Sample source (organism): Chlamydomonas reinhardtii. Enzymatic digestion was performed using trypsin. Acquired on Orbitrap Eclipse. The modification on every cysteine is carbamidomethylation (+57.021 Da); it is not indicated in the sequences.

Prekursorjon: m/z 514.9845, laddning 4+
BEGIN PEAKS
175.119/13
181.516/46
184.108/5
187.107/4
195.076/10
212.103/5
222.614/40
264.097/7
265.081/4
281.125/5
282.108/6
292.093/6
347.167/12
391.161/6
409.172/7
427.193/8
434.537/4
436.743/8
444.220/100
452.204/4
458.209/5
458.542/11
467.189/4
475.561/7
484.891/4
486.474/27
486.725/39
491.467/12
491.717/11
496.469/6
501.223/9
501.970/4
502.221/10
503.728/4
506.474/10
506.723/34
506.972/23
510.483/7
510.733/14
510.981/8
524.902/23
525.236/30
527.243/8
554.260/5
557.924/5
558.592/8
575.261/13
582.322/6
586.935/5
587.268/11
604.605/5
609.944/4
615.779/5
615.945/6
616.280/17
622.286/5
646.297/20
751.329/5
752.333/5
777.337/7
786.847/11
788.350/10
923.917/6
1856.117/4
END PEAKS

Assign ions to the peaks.
y1 +R (175.119), y3 +GD (347.167), y4 +P (444.220), y4^2+ (222.614), y5 +M (575.261), y6 +A (646.297), y7 +M (777.337), y11^2+ (622.286), y12^3+ +E (458.209), y13^2+ +E (751.329), y13^3+ (501.223), y14^2+ +A (786.847), y14^3+ (524.902), y15^3+ +V (557.924), y16^3+ +S (586.935), y17^3+ +S (615.945), y18^4+ +P (486.474), b2 +NP (212.103), y4-NH3 (427.193), b2-NH3 (195.076), b3-H2O (281.125), b3-NH3 (282.108), a2 (184.108), precursor-H2O^4+ (510.483), precursor-NH3^4+ (510.733), int SV (187.107), int AEEH (467.189), y18^4+ isotope (486.725), precursor-NH3^4+ isotope (510.981), y14^3+ isotope (525.236)

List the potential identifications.
NPSSVAEEHSNKMAMPGDR (0.99)